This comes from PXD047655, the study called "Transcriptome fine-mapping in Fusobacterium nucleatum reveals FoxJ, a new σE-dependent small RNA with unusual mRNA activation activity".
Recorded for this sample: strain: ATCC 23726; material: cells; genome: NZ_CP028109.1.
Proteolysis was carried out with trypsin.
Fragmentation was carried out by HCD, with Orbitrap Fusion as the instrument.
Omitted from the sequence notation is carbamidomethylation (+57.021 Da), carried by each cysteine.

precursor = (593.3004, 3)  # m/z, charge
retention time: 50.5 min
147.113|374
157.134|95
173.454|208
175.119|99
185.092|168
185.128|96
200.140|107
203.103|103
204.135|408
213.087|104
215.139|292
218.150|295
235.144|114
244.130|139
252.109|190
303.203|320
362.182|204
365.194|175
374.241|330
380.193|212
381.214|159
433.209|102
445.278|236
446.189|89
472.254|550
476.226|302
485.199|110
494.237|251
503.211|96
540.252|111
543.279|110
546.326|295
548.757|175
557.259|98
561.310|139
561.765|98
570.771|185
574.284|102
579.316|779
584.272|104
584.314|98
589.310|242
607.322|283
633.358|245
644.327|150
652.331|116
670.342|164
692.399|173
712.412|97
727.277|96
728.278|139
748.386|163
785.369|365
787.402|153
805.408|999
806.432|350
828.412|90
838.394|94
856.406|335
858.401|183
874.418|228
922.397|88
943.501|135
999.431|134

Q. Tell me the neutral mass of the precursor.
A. From (m/z − 1.00728) × 3 we get 1776.879 Da.

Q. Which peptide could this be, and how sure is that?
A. ETTDKLDAVGN(+0.98)STAAVGK (0.99)

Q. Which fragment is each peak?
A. y1 = 147.113, a2 = 203.103, y2 = 204.135, b2-H2O = 213.087, int TAA = 244.130, y3 = 303.203, y4 = 374.241, y5 = 445.278, y6 = 546.326, b5-H2O = 557.259, y7 = 633.358, b6-H2O = 670.342, y8 = 748.386, b7-H2O = 785.369, y9-H2O = 787.402, y9 = 805.408, b8-H2O = 856.406, b8 = 874.418

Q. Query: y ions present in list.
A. y1, y2, y3, y4, y5, y6, y7, y8 and y9.

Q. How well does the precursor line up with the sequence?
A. The m/z should be 593.2987 in theory, so the error is +2.9 ppm.

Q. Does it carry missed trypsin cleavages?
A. Cleavage did not occur after K5; the total is 1.